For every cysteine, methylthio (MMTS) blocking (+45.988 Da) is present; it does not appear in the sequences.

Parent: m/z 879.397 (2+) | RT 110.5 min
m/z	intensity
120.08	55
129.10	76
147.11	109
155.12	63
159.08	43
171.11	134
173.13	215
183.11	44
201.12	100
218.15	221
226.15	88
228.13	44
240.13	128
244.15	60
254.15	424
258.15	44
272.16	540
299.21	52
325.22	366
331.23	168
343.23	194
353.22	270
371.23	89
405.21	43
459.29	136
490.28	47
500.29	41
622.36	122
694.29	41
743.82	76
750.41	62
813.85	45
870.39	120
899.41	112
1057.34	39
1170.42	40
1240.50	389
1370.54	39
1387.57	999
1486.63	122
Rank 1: LGTVFN(-nh3)DECQYQLAK (70%)
Precursor neutral mass: 1756.779 Da
Identified fragments:
F immonium	120.08
y1-H2O	129.10
y1	147.11
b2	171.11
y2-NH3	201.12
y2	218.15
int. GTV-H2O	240.13
b3-H2O	254.15
int. GTV	258.15
b3	272.16
y3	331.23
a4	343.23
b4-H2O	353.22
b4	371.23
int. YQL	405.21
y4	459.29
b5-H2O	500.29
y5	622.36
y11²⁺	694.29
y12²⁺	743.82
y6	750.41
y14-H2O²⁺	813.85
p-H2O²⁺	870.39
y7	899.41
y10	1240.50
y11-NH3	1370.54
y11	1387.57
y12	1486.63

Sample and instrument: The sample was prepared from Heligmosomoides polygyrus bakeri. Conditions of this sample: material: excretory-secretory products; time: L4 stage (6 days post infection). Proteins were subjected to digestion with trypsin. Data acquired on LTQ Orbitrap Elite.